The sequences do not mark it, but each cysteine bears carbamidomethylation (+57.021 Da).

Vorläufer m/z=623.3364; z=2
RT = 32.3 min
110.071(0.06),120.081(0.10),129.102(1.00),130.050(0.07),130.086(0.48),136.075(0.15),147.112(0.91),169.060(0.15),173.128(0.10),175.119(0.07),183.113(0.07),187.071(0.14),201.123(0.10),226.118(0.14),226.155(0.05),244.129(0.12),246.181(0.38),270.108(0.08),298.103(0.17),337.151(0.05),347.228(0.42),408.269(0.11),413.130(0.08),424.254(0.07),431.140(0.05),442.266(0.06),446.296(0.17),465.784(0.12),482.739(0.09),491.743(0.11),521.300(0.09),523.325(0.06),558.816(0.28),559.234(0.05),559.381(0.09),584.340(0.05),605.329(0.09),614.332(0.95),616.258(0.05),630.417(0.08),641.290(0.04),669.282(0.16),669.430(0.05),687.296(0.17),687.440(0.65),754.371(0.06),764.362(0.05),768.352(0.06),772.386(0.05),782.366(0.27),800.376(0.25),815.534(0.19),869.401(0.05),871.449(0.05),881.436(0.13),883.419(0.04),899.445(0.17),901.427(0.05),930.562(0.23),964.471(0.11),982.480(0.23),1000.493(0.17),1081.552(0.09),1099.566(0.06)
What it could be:
- EGEDKGAIVTVK: 99%
PTMs: none | Calculated monoisotopic mass: 1244.6612 Da | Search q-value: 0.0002 | Precursor neutral mass: 1244.658 Da | Order not shown by the fragments: none
Interpreted peaks:
m/z 129.10: y1-H2O
m/z 130.09: y1-NH3
m/z 147.11: y1
m/z 169.06: b2-H2O
m/z 173.13: int(VT-CO)
m/z 183.11: int(VT-H2O)
m/z 187.07: b2
m/z 201.12: int(VT)
m/z 244.13: int(DK)
m/z 246.18: y2
m/z 298.10: b3-H2O
m/z 347.23: y3
m/z 408.27: y8^2
m/z 413.13: b4-H2O
m/z 431.14: b4
m/z 446.30: y4
m/z 465.78: y9^2
m/z 491.74: b10-H2O^2
m/z 521.30: y10-H2O^2
m/z 558.82: y11^2
m/z 559.23: b5
m/z 559.38: y5
m/z 614.33: prec-H2O^2
m/z 616.26: b6
m/z 630.42: y6
m/z 669.28: b7-H2O
m/z 669.43: y7-H2O
m/z 687.30: b7
m/z 687.44: y7
m/z 772.39: a8
m/z 782.37: b8-H2O
m/z 800.38: b8
m/z 815.53: y8
m/z 871.45: a9
m/z 881.44: b9-H2O
m/z 899.45: b9
m/z 930.56: y9
m/z 982.48: b10-H2O
m/z 1000.49: b10
m/z 1081.55: b11-H2O
m/z 1099.57: b11

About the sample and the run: Sample details: organism: Glycine max; material: soybean protein isolate; extract: alkaline extraction, acid precipitation, soluble at pH 7.2, ultrafiltration 3 kDa. Digest: trypsin. Peptides were fragmented with HCD and the spectra were recorded on Orbitrap Exploris 480.